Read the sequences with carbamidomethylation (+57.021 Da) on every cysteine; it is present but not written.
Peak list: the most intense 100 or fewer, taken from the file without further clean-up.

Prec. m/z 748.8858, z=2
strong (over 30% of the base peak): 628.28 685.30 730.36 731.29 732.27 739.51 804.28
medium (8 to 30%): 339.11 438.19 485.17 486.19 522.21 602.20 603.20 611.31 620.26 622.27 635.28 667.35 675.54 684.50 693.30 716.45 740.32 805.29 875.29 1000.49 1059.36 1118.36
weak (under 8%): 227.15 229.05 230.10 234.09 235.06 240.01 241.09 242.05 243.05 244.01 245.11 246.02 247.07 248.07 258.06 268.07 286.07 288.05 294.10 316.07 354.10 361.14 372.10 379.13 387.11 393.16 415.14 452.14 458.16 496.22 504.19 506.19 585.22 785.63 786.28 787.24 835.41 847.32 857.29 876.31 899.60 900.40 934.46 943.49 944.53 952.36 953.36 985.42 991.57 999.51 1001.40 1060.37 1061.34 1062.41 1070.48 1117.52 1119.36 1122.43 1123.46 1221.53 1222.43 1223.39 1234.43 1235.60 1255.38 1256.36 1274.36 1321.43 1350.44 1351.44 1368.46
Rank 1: KLHGWAPGPDYQK, confident
Mods: none
Formula: C70H101N19O18
Precursor error: -0.1 ppm
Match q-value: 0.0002
Taxon: Homo sapiens
Measured neutral mass: 1495.757 Da
Order not shown by the fragments: P9-D10, Q12-K13
Peak labels: 438.19 -> y3 | 354.10 -> y6^2 | 804.28 -> y7 | 875.29 -> y8 | 1061.34 -> y9 | 1118.36 -> y10 | 1255.38 -> y11 | 628.28 -> y11^2 | 685.30 -> y12^2 | 379.13 -> b3 | 622.27 -> b5 | 693.30 -> b6 | 847.32 -> b8 | 1059.36 -> b10 | 1222.43 -> b11 | 258.06 -> y2-NH3 | 786.28 -> y7-H2O | 857.29 -> y8-H2O | 522.21 -> y9-H2O^2 | 361.14 -> b3-H2O | 739.51 -> prec-H2O^2 | 805.29 -> y7 M+1 | 876.31 -> y8 M+1 | 1060.37 -> b10 M+1 | 1062.41 -> y9 M+1 | 1119.36 -> y10 M+1 | 1223.39 -> b11 M+1 | 1256.36 -> y11 M+1

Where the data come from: Biological source: Homo sapiens. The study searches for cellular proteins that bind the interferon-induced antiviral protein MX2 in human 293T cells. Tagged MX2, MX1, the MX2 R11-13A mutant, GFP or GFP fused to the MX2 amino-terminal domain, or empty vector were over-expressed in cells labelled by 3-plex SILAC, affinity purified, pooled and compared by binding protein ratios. Proteins were proteolysed with trypsin. Instrument for these spectra: LTQ Orbitrap Velos. Fragment m/z values are accurate only to about 0.5.